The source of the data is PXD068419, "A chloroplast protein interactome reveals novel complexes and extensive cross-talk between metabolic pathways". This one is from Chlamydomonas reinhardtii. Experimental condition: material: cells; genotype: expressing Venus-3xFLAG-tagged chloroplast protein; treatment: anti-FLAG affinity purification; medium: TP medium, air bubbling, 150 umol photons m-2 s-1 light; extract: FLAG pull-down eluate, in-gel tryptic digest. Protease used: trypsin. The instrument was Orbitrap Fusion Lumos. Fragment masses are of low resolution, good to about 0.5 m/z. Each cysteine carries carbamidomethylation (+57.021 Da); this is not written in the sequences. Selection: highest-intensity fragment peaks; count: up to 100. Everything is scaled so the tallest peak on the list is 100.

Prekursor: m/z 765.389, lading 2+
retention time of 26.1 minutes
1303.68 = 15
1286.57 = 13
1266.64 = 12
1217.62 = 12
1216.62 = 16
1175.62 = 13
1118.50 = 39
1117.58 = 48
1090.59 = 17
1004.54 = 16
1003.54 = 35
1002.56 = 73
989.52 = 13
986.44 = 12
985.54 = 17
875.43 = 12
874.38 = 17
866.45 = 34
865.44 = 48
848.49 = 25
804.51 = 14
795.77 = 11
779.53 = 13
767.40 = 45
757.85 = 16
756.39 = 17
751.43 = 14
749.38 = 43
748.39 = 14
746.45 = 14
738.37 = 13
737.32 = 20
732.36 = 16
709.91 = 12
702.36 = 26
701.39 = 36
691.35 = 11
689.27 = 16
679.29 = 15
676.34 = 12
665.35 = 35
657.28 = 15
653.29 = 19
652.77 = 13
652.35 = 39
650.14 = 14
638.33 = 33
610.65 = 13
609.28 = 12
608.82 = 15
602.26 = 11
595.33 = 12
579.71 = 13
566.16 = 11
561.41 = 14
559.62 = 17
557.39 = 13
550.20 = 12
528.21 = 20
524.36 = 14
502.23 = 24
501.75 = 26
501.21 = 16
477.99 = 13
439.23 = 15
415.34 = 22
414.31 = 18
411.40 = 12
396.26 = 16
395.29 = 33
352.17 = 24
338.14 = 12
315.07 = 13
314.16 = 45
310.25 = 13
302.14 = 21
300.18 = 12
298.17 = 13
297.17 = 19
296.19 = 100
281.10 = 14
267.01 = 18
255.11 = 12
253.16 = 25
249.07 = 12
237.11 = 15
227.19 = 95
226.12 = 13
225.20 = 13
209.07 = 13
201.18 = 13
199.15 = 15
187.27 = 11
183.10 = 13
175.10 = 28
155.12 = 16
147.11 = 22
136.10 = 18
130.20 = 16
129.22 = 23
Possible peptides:
1) [Acetyl]-ALSVDHVNGREYK: confident, 99%
Calculated monoisotopic mass: 1528.7634 Da
Intensity explained: 47%
Bond coverage: 10 of 12
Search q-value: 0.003
Protein: Adenosylhomocysteinase (CHLRE_03g204250v5, A8IXE0)
Residues: 2-14
Precursor neutral mass: 1528.763 Da
Stretches of unproven order: A1-L2, V7-N8
Peak labels: immonium Y 136.10, y(1) 147.11, a(2) 199.15, b(2)-H2O 209.07, b(2) 227.19, b(3)-H2O 296.19, y(2) 310.25, b(3) 314.16, b(4)-H2O 395.29, y(3) 439.23, y(8)++ 501.75, b(5) 528.21, y(4) 595.33, y(10)++ 608.82, y(5) 652.35, b(6) 665.35, b(7)-H2O 746.45, y(6)-H2O 748.39, y(6)-NH3 749.38, p-H2O++ 756.39, y(7)-NH3 848.49, y(7) 865.44, y(7) iso1 866.45, y(8)-NH3 985.54, y(8)-NH3 iso1 986.44, y(8) 1002.56, y(8) iso1 1003.54, y(9) 1117.58, y(9) iso1 1118.50, y(10) 1216.62, y(10) iso1 1217.62, y(11) 1303.68